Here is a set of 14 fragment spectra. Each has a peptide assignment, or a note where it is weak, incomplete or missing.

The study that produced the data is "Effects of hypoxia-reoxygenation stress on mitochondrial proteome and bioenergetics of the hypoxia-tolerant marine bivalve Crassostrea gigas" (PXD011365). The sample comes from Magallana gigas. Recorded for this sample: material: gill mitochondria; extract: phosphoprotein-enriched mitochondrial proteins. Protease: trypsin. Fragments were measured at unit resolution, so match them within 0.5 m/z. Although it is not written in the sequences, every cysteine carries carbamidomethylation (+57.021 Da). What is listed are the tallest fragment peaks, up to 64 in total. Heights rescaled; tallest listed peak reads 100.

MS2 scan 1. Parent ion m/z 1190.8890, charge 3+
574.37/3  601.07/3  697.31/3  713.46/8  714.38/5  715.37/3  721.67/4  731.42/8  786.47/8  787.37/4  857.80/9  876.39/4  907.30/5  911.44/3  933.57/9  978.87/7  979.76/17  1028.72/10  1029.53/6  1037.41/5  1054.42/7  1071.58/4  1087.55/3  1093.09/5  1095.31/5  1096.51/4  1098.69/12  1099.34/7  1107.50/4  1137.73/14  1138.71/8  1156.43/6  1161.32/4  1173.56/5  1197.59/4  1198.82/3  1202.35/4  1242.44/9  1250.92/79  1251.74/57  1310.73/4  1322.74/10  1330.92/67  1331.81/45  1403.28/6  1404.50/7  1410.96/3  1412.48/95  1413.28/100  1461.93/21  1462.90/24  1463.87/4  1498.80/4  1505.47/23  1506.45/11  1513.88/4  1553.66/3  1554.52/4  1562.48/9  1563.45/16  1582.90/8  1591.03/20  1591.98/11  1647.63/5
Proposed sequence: YNLGNSVYCPESMVGSVNSAMLTYFLVDHFR
Est. probability: 99%
Competing matches: n/a
Ions assigned: 574.37 y4, 786.47 y6, 933.57 y7, 1197.59 y9, 1310.73 y10, 857.80 y14++, 1028.72 y18++, 1137.73 y20++, 1202.35 y21++, 1250.92 y22++, 1330.92 y23++, 1412.48 y24++, 1461.93 y25++, 1505.47 y26++, 1562.48 y27++, 1591.03 y28++, 1098.69 y29+++, 911.44 b8, 1071.58 b9, 731.42 b7-NH3, 1054.42 b9-NH3, 787.37 y6 isotope

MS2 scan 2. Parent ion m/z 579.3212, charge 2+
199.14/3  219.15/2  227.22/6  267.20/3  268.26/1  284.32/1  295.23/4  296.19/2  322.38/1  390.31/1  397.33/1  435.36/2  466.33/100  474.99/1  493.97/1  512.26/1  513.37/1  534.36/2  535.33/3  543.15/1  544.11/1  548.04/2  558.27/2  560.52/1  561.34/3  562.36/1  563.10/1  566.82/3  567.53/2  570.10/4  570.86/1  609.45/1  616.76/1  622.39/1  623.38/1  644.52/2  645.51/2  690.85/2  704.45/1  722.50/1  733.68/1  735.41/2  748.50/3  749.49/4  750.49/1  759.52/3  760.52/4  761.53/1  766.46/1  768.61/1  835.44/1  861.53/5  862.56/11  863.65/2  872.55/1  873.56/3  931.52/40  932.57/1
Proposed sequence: LIPVWDWTK
Est. probability: 60%
Competing matches: another sequence or form - 40%
Ions assigned: 931.52 y7, 466.33 y7++, 227.22 b2, 199.14 a2, 932.57 y7 isotope

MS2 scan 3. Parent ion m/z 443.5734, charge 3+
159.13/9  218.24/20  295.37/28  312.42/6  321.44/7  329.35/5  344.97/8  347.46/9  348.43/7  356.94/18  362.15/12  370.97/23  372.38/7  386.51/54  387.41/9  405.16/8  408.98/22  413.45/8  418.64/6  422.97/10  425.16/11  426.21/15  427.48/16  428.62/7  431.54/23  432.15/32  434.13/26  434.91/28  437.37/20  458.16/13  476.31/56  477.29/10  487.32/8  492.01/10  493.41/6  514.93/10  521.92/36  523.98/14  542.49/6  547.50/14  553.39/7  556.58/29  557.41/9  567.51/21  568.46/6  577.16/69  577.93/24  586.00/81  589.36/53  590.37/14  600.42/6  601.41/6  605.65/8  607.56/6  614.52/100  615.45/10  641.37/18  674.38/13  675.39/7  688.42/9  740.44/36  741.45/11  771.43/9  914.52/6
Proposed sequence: TGQKPEVIEEAK
Est. probability: 99%
Competing matches: n/a
Ions assigned: 218.24 y2, 476.31 y4, 589.36 y5, 295.37 y5++, 688.42 y6, 344.97 y6++, 914.52 y8, 521.92 y9++, 586.00 y10++, 614.52 y11++, 159.13 b2, 641.37 b6, 321.44 b6++, 740.44 b7, 370.97 b7++, 427.48 b8++, 492.01 b9++, 556.58 b10++, 547.50 b10-H2O++, 477.29 y4 isotope, 590.37 y5 isotope, 741.45 b7 isotope

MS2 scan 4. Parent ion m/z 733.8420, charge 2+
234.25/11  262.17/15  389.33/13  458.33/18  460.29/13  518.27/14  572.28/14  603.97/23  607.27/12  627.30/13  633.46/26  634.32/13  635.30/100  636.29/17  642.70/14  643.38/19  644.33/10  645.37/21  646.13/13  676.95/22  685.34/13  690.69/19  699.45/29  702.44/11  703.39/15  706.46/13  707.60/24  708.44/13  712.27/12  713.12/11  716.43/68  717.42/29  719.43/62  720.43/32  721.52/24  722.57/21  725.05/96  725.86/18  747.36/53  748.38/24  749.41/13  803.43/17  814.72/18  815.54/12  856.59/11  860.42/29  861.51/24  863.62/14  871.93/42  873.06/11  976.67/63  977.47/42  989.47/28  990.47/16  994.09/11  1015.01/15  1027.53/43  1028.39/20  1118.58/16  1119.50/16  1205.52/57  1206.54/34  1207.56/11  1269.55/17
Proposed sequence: NFSEEINDETLR
Est. probability: 99%
Competing matches: n/a
Ions assigned: 389.33 y3, 518.27 y4, 633.46 y5, 747.36 y6, 860.42 y7, 989.47 y8, 1118.58 y9, 1205.52 y10, 676.95 y11++, 262.17 b2, 607.27 b5, 725.05 p-H2O++, 634.32 y5 isotope, 748.38 y6 isotope, 990.47 y8 isotope, 1206.54 y10 isotope

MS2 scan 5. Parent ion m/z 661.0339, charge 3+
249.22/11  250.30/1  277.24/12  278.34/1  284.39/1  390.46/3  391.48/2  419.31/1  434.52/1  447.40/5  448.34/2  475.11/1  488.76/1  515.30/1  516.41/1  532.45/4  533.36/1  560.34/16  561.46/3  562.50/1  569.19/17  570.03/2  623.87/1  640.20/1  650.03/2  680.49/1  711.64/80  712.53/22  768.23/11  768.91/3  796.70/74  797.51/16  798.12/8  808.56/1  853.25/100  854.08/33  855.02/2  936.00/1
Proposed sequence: LYIGLPGLATDVQTVHQR
Est. probability: 90%
Competing matches: n/a
Ions assigned: 711.64 y13++, 768.23 y14++, 796.70 y15++, 853.25 y16++, 277.24 b2, 390.46 b3, 447.40 b4, 560.34 b5, 249.22 a2, 532.45 a5, 569.19 y16+++ or y10-H2O++, 448.34 b4 isotope, 561.46 b5 isotope

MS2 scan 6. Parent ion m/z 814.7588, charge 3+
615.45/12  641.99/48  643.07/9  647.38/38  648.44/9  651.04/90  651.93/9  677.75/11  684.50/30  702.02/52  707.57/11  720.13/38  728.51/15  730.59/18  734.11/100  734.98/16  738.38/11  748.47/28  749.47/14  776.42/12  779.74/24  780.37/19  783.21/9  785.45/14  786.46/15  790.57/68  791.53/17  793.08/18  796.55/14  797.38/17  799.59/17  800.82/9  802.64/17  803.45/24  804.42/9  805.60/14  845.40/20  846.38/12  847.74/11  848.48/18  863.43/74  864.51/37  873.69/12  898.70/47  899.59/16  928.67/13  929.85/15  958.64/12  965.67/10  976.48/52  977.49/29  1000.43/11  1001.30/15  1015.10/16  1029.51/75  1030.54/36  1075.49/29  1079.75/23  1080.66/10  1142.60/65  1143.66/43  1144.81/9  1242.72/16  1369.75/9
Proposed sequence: IDISKIDEDLPQVLDTPNTTSK
Est. probability: 90%
Competing matches: n/a
Ions assigned: 647.38 y6, 748.47 y7, 863.43 y8, 976.48 y9, 1075.49 y10, 651.04 y12++, 707.57 y13++, 785.45 b7, 1029.51 b9, 1142.60 b10, 684.50 b12++, 734.11 b13++, 790.57 b14++, 898.70 b16++, 845.40 y8-H2O, 648.44 y6 isotope, 749.47 y7 isotope, 864.51 y8 isotope, 977.49 y9 isotope, 1030.54 b9 isotope, 1143.66 b10 isotope

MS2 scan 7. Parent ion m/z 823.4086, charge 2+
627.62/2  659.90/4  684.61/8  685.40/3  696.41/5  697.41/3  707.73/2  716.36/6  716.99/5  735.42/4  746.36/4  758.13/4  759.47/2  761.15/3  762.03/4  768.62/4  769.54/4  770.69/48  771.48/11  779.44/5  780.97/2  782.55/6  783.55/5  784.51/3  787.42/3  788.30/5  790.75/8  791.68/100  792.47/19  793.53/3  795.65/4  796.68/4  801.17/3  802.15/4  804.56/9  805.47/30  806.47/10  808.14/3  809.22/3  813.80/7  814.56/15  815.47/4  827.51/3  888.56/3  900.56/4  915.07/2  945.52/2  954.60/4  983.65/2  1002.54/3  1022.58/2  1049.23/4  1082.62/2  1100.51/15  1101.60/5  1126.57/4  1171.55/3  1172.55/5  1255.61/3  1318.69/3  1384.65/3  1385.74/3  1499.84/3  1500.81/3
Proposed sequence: LTIM(+15.99)APTRPEEEDK
Est. probability: 90%
Competing matches: n/a
Ions assigned: 746.36 y6, 1100.51 y9, 1171.55 y10, 1318.69 y11, 900.56 b8, 1126.57 b10, 1255.61 b11, 1384.65 b12, 1499.84 b13, 1082.62 y9-H2O, 814.56 p-H2O++, 1101.60 y9 isotope, 1385.74 b12 isotope, 1500.81 b13 isotope

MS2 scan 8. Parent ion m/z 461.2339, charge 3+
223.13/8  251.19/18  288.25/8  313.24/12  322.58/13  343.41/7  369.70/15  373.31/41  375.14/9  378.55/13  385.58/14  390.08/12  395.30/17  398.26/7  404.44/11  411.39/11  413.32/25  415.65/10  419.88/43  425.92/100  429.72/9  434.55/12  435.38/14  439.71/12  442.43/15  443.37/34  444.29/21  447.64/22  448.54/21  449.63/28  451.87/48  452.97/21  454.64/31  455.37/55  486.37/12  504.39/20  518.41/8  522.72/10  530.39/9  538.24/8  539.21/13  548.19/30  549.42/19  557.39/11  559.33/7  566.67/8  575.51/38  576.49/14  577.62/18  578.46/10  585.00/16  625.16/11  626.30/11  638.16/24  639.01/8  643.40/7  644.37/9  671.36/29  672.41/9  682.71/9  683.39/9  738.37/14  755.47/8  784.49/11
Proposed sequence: NVETLSYAEVEK
Est. probability: 99%
Competing matches: n/a
Ions assigned: 375.14 y3, 504.39 y4, 575.51 y5, 288.25 y5++, 738.37 y6, 369.70 y6++, 413.32 y7++, 585.00 y10++, 343.41 b3, 557.39 b5, 644.37 b6, 486.37 y4-H2O, 404.44 b7++ or y7-H2O++, 455.37 p-H2O+++, 576.49 y5 isotope

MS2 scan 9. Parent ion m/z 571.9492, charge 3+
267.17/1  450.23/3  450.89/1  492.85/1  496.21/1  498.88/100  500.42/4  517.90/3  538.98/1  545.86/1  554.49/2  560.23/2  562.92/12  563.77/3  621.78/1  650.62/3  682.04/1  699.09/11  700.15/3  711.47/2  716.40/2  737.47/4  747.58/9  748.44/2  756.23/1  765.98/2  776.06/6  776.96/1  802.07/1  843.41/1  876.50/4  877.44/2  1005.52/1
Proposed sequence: YGPPGEDGRPPPYGVR
Est. probability: 90%
Competing matches: n/a
Ions assigned: 650.62 y12++, 699.09 y13++, 747.58 y14++, 498.88 y14+++, 776.06 y15++, 517.90 y15+++, 716.40 b7

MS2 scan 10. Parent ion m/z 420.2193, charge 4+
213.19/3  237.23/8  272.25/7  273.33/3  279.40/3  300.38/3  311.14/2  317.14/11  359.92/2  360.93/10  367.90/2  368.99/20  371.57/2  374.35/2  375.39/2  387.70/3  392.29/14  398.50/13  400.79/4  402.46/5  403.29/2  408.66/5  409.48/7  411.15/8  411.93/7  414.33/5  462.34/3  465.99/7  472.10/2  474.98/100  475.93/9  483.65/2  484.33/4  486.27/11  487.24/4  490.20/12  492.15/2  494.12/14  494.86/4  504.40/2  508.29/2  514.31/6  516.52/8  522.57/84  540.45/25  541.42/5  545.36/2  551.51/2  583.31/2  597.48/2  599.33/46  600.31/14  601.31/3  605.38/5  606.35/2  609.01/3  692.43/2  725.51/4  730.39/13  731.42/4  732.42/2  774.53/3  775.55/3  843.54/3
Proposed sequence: LPCDLMLVHHSSIR
Est. probability: 99%
Competing matches: n/a
Ions assigned: 375.39 y3, 462.34 y4, 368.99 y6++, 474.98 y8++, 317.14 y8+++, 360.93 y9+++, 398.50 y10+++, 490.20 y12+++, 522.57 y13+++, 486.27 b4, 730.39 b6, 843.54 b7, 609.01 b10++, 540.45 y9++ or b9++, 599.33 y5 or b5, 487.24 b4 isotope, 731.42 b6 isotope

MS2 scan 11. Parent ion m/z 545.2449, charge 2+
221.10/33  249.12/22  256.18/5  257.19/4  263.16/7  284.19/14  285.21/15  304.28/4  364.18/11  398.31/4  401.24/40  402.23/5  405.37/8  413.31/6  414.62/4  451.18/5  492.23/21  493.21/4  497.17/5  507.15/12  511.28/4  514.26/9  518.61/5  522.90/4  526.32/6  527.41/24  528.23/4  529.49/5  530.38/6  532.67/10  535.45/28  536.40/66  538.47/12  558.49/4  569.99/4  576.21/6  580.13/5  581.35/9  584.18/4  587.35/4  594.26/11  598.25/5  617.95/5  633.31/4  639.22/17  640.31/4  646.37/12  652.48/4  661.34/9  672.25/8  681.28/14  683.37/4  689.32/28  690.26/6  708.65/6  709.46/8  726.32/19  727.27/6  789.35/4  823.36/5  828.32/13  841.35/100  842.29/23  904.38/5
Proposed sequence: TFDSFSTER
Est. probability: 99%
Competing matches: n/a
Ions assigned: 304.28 y2, 492.23 y4, 639.22 y5, 726.32 y6, 841.35 y7, 249.12 b2, 364.18 b3, 451.18 b4, 598.25 b5, 823.36 y7-H2O, 580.13 b5-H2O, 221.10 a2, 536.40 p-H2O++, 493.21 y4 isotope, 640.31 y5 isotope, 727.27 y6 isotope, 842.29 y7 isotope

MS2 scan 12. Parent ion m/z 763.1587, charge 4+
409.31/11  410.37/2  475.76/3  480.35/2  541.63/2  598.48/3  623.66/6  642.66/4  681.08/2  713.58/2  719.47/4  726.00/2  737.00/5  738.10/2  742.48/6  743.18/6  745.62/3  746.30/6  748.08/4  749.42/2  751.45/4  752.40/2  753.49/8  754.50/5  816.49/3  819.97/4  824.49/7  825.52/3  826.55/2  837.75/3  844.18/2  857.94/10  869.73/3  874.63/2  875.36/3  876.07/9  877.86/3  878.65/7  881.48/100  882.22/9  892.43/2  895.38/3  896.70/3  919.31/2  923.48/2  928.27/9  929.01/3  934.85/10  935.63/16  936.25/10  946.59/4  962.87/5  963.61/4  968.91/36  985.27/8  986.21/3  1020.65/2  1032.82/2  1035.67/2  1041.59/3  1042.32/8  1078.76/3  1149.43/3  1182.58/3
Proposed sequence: NNKPVNTSILNPLVHLLGDDAACIAYVK
Est. probability: 99%
Competing matches: n/a
Ions assigned: 409.31 y3, 480.35 y4, 753.49 y6, 824.49 y7, 1182.58 y11, 928.27 y17++, 985.27 y18++, 1041.59 y19++, 934.85 b17++, 1020.65 b19++, 857.94 b24+++, 881.48 b25+++, 968.91 b27+++, 751.45 b7-NH3, 410.37 y3 isotope, 752.40 b7-NH3 isotope, 754.50 y6 isotope, 825.52 y7 isotope

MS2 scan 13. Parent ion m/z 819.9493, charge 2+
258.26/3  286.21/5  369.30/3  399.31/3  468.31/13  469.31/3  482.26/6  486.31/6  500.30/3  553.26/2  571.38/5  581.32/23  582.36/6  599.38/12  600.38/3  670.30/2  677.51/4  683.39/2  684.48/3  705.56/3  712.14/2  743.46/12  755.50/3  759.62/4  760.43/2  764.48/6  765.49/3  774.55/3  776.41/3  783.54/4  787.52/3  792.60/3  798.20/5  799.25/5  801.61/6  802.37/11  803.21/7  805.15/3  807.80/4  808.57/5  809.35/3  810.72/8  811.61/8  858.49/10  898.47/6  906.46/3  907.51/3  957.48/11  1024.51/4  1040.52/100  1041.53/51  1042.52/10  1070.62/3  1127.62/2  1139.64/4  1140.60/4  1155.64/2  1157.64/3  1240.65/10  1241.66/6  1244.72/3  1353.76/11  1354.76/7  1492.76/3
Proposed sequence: WVITVPAIWEEPAK
Est. probability: 90%
Competing matches: n/a
Ions assigned: 1040.52 y9, 1139.64 y10, 1240.65 y11, 1353.76 y12, 677.51 y12++, 286.21 b2, 399.31 b3, 500.30 b4, 599.38 b5, 1492.76 b13, 482.26 b4-H2O, 581.32 b5-H2O, 258.26 a2, 571.38 a5, 600.38 b5 isotope, 1041.53 y9 isotope, 1241.66 y11 isotope, 1354.76 y12 isotope

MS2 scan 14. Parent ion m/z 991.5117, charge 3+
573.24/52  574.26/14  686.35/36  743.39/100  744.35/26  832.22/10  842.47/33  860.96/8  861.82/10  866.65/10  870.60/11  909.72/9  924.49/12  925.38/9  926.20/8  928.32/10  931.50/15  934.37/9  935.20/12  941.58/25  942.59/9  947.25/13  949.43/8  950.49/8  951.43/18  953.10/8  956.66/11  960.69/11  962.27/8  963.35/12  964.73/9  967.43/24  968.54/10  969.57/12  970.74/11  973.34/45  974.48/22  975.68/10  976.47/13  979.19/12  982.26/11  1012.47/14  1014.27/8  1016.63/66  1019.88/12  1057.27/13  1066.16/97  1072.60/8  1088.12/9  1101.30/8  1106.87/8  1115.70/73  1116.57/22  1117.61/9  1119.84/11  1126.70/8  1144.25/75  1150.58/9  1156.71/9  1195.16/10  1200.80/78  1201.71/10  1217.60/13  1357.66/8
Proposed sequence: LSTGAIEEAIMTSEDIAEVAVVGIPDTLK
Est. probability: 90%
Competing matches: n/a
Ions assigned: 573.24 y5, 686.35 y6, 743.39 y7, 842.47 y8, 941.58 y9, 1012.47 y10, 1217.60 b12, 931.50 b18++, 1016.63 b20++, 1066.16 b21++, 1115.70 b22++, 1144.25 b23++, 1200.80 b24++, 1357.66 b27++, 924.49 y9-NH3, 967.43 b10-H2O, 574.26 y5 isotope, 744.35 y7 isotope, 925.38 y9-NH3 isotope, 942.59 y9 isotope, 968.54 b10-H2O isotope